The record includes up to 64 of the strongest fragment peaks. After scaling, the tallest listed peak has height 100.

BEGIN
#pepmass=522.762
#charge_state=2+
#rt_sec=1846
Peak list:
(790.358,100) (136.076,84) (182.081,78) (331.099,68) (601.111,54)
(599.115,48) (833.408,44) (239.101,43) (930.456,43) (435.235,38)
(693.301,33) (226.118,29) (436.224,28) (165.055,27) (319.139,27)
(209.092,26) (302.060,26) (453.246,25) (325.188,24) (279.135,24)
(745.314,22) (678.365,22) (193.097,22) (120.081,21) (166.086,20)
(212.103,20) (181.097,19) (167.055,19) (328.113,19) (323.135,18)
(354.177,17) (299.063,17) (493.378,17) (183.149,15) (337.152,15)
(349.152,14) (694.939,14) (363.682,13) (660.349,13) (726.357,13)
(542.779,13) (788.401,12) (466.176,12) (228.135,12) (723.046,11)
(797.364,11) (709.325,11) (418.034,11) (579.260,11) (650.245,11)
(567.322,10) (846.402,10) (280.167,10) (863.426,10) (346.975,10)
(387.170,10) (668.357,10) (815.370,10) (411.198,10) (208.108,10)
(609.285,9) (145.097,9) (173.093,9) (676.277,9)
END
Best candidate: QPVQPQQGY
Probability: 99%
Other contenders: n/a
Elemental formula: C46H69N13O15
Calculated monoisotopic mass: 1043.5036 Da
Share of listed intensity explained: 34%
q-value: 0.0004
Measured neutral mass: 1043.509 Da
Annotation: immonium Y 136.076, y1 182.081, b2-18 208.108, b2-17 209.092, b2 226.118, y2 239.101, b3 325.188, y3-18 349.152, QPQ internal 354.177, PQQG internal 411.198, b4-18 435.235, b4-17 436.224, b4 453.246, b6-18 660.349, b6 678.365, b7-18 788.401, b8-17 846.402, b8 863.426

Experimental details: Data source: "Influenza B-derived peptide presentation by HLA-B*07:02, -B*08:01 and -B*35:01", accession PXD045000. Sampled organism(s): Homo sapiens. The analysis was done without digesting the sample with a protease. Run on Q Exactive.